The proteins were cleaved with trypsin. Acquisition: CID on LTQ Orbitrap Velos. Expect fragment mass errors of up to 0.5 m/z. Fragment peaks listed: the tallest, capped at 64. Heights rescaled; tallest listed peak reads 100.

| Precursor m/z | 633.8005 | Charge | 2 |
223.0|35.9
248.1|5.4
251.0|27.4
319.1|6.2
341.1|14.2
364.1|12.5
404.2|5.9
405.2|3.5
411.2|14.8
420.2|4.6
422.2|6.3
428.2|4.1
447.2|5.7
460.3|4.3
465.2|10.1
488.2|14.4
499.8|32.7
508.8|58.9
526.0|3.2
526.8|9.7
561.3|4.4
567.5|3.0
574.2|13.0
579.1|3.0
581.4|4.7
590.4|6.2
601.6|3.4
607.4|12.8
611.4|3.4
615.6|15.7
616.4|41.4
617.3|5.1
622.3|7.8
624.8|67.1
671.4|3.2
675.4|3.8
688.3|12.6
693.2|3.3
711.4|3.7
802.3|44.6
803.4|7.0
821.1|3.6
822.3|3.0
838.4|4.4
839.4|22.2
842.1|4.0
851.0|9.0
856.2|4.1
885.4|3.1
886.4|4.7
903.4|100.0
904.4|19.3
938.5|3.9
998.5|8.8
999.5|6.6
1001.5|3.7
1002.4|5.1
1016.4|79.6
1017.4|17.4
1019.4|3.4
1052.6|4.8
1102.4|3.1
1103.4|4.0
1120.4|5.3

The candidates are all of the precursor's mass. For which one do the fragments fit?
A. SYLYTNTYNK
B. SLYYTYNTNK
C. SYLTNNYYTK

C, which is SYLTNNYYTK.

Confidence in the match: 99%
Fragment annotation:
223.0,a2
248.1,y2
251.0,b2
364.1,b3
411.2,y3
447.2,b4-H2O
465.2,b4
499.8,y8-H2O++
508.8,y8++
561.3,b5-H2O
574.2,y4
579.1,b5
590.4,y9++
624.8,precursor-H2O++
675.4,b6-H2O
688.3,y5
693.2,b6
802.3,y6
803.4,y6 M+1
838.4,b7-H2O
839.4,b7-NH3
856.2,b7
885.4,y7-H2O
886.4,y7-NH3
903.4,y7
904.4,y7 M+1
998.5,y8-H2O
1001.5,b8-H2O
1002.4,b8-NH3
1016.4,y8
1017.4,y8 M+1
1019.4,b8
1102.4,b9-H2O
1103.4,b9-NH3
1120.4,b9